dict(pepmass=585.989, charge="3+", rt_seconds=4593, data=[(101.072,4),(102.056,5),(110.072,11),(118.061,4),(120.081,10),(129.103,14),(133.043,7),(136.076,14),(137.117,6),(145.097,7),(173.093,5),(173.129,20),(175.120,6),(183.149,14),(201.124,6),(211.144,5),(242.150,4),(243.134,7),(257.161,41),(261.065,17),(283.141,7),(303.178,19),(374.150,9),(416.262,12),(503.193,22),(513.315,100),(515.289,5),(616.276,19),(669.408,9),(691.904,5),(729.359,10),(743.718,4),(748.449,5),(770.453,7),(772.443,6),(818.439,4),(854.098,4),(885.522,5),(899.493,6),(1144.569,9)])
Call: [Carbamyl]-GC[Carbamidomethyl]LELIKETGVPIAGR [very strong, 99%]
Formula: C75H130N22O24S | Explained intensity: 71% | Observed mass: 1754.945 Da
Interpreted peaks:
175.120: y1
303.178: y3
416.262: y4
513.315: y5
257.161: y5++
669.408: y7
770.453: y8
899.493: y9
691.904: y13++
748.449: y14++
261.065: b2
374.150: b3
503.193: b4
616.276: b5
729.359: b6
1144.569: b10
183.149: PI-CO internal
211.144: PI internal
242.150: IAG internal
243.134: LE internal
102.056: immonium E
133.043: immonium C(cam)

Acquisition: The biological material was derived from Homo sapiens. Proteins were proteolysed with trypsin. Fragmented using HCD.